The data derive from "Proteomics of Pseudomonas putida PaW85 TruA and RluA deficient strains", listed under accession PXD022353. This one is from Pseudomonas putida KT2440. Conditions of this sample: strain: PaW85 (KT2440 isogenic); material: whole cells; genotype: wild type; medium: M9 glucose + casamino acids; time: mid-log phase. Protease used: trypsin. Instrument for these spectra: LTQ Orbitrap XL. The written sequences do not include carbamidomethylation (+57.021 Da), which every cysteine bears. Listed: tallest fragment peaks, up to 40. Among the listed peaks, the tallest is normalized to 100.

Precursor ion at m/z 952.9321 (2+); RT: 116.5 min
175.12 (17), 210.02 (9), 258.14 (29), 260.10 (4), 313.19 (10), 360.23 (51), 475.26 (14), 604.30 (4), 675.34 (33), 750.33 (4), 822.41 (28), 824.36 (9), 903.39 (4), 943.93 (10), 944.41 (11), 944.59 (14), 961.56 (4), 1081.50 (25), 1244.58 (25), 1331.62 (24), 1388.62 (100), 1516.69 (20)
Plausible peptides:
  VGTMQGSYQMFAEDGKR | near certain
Elemental formula: C80H125N23O27S2
Error: -3.2 ppm
Intensity explained: 92%
Protein's organism: Pseudomonas putida
Precursor neutral mass: 1903.850 Da
Peak labels:
175.12 17 y_1
210.02 9 unknown
258.14 29 b_3
260.10 4 int(MQ)
313.19 10 unknown
360.23 51 y_3
475.26 14 y_4
604.30 4 y_5
675.34 33 y_6
750.33 4 y_13-NH3(2+)
822.41 28 y_7
824.36 9 b_8
903.39 4 y_16(2+)
943.93 10 precursor-H2O(2+)
944.41 11 precursor-NH3(2+)
944.59 14 unknown
961.56 4 unknown
1081.50 25 y_9
1244.58 25 y_10
1331.62 24 y_11
1388.62 100 y_12
1516.69 20 y_13